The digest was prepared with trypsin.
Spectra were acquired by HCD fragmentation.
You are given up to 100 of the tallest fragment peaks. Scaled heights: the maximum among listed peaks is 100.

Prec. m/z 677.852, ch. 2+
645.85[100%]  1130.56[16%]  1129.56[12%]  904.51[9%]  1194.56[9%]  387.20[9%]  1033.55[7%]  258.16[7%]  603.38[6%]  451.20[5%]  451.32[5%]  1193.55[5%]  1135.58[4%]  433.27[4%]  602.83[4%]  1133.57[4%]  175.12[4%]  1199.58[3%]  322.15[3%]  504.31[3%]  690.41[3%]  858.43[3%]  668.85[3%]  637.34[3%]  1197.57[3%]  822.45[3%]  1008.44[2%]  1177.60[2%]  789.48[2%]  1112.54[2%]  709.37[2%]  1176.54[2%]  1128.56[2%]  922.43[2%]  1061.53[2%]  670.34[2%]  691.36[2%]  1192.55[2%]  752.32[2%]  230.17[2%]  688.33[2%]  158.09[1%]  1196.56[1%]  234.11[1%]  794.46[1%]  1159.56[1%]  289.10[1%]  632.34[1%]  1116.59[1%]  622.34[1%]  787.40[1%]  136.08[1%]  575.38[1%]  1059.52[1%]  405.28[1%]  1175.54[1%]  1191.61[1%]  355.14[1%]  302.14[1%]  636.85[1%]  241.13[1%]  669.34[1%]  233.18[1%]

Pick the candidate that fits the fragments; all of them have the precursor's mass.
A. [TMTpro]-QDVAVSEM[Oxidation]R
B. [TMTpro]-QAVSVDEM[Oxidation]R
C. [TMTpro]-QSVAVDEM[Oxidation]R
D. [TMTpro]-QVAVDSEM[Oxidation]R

Answer: B
Matches among the b and y ions: 7 for A, 12 for B, 9 for C and 9 for D.

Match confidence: firm
Annotation: 158.09 [y(1)-NH3], 175.12 [y(1)], 258.16 [y(2)-CH4SO], 302.14 [internal SVD], 322.15 [y(2)], 387.20 [y(3)-CH4SO], 405.28 [a(1)], 433.27 [b(1)], 451.20 [y(3)], 504.31 [b(2)], 575.38 [a(3)], 603.38 [b(3)], 645.85 [precursor-CH4SO²⁺], 668.85 [precursor-H2O²⁺], 669.34 [precursor-NH3²⁺], 688.33 [y(6)-CH4SO], 690.41 [b(4)], 752.32 [y(6)], 787.40 [y(7)-CH4SO], 789.48 [b(5)], 858.43 [y(8)-CH4SO], 904.51 [b(6)], 922.43 [y(8)], 1033.55 [b(7)], 1116.59 [b(8)-CH4SO]